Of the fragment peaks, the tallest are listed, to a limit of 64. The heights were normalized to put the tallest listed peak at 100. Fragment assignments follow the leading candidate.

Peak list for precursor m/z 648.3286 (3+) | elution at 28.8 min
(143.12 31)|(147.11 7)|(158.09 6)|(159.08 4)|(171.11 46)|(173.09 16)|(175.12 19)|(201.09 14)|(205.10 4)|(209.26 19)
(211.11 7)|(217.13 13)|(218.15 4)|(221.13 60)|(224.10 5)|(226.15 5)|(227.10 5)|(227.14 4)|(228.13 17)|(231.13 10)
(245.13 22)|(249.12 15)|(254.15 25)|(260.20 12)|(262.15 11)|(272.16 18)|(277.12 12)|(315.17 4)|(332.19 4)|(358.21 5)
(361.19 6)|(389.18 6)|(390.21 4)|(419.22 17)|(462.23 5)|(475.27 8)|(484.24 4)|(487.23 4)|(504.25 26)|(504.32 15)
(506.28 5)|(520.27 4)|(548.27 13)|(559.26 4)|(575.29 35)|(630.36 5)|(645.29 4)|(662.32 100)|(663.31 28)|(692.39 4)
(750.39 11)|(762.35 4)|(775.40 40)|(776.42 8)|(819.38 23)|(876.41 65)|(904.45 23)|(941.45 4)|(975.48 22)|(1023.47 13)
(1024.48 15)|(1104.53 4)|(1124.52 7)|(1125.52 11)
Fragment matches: 175.12 -> y1 | 262.15 -> y2 | 390.21 -> y3 | 504.25 -> y4 | 575.29 -> y5 | 662.32 -> y6 | 775.40 -> y7 | 904.45 -> y8 | 975.48 -> y9 | 1104.53 -> y10 | 228.13 -> b2 | 692.39 -> b6 | 520.27 -> b9^2 | 158.09 -> y1-17 | 245.13 -> y2-17 | 487.23 -> y4-17 | 645.29 -> y6-17 | 211.11 -> b2-17 | 475.27 -> b4-18 | 159.08 -> internal SA | 173.09 -> internal EA-28 | 201.09 -> internal EA | 249.12 -> internal FE-28 | 254.15 -> internal LSA-18 | 272.16 -> internal LSA | 277.12 -> internal FE
Candidate: VQKHQAFEAELSANQSR (prob. 99%)
Modifications: none; Mass error: -0.9 ppm; Intensity explained: 48%; Backbone bonds with an ion: 12 of 16; Protein match: Spectrin alpha, non-erythrocytic 1 (SPTAN1, A0ABI8AFI9); Stretches of unproven order: V1-Q2, K3-A6

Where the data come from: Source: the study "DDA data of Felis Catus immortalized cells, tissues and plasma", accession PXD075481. Organism of origin: Felis catus. Resource study building a PeptideAtlas of the domestic cat proteome from immortalized feline cell lines, several tissues and serum using DDA proteomics. Tissues come from a single healthy cat, acquired as technical replicate runs; the aim is identification coverage, not comparison between groups. Tissue homogenized in 8 M urea, reduced (TCEP), alkylated (iodoacetamide), trypsin digested, C18 cleaned; nanoLC DDA on Q Exactive HF, mostly 4 h gradients, three replicate runs per tissue. Conditions of this sample: material: brain tissue; health: healthy. Protease for the digest: trypsin. The peptide ions were fragmented by HCD; the mass spectrometer was Q Exactive HF.